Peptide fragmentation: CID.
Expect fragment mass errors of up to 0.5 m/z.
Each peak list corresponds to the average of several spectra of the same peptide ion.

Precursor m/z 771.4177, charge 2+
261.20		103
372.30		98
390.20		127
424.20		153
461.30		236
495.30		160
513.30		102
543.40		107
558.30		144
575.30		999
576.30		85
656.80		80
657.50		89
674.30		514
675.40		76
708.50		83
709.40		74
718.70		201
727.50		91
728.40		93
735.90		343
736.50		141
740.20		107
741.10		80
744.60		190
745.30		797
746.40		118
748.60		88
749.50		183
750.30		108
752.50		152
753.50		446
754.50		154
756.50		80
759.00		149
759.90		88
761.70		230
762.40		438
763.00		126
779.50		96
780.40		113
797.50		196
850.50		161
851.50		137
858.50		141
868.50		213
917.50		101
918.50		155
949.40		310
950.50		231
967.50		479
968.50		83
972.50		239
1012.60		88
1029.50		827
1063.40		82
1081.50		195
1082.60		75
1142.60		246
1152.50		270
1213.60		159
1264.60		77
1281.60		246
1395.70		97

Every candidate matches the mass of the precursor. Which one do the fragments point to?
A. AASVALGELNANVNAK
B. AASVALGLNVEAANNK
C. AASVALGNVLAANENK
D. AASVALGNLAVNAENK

D = AASVALGNLAVNAENK. Matching the b and y ions to the spectrum gives 8 for A, 12 for B, 16 for C and 21 for D.

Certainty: almost certain
Matched peaks:
261.20  y2
390.20  y3
461.30  y4
495.30  b6-H2O
513.30  b6
558.30  y5-NH3
575.30  y5
576.30  y5 isotope
656.80  y13++
674.30  y6
675.40  y6 isotope
728.40  y7-NH3
735.90  y15++
745.30  y7
746.40  y7 isotope
762.40  prec-H2O++
779.50  b9-H2O
780.40  b9-NH3
797.50  b9
850.50  b10-H2O
858.50  y8
868.50  b10
967.50  b11
968.50  b11 isotope
972.50  y9
1029.50  y10
1081.50  b12
1082.60  b12 isotope
1142.60  y11
1152.50  b13
1213.60  y12
1264.60  b14-NH3
1281.60  b14
1395.70  b15